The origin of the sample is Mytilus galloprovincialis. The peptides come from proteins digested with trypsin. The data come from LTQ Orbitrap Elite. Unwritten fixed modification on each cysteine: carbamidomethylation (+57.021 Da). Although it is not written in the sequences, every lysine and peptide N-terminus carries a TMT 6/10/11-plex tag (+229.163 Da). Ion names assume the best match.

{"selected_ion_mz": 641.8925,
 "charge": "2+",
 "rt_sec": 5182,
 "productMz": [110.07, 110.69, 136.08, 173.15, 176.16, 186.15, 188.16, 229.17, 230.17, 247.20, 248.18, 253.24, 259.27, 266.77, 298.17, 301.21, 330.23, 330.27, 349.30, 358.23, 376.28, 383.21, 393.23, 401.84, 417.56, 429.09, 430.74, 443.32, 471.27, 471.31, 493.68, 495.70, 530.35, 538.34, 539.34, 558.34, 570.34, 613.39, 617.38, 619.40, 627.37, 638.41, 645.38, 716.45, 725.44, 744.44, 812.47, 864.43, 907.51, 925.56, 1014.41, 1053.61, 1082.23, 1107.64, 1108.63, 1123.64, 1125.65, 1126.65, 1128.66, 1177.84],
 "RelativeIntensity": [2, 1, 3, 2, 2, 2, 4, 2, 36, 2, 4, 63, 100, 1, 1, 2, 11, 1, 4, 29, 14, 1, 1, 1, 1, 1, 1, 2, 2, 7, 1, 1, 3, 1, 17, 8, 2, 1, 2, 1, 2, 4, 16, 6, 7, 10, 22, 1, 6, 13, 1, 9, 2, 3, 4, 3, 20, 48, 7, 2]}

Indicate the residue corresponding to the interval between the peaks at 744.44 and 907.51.
The gap is 163.07, which matches tyrosine (Y), residue mass 163.06.

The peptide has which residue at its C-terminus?
Lysine, written K.

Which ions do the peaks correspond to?
376.28  y1
539.34  y2
638.41  y3
725.44  y4
812.47  y5
925.56  y6
358.23  b1
471.31  b2
558.34  b3
645.38  b4
744.44  b5
907.51  b6
627.37  b4-H2O
330.23  a1
443.32  a2
530.35  a3
617.38  a4
716.45  a5
136.08  imm. Y
230.17  cleaved tag

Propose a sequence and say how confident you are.
QISSVYK 0.99

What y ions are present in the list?
y1, y2, y3, y4, y5 and y6.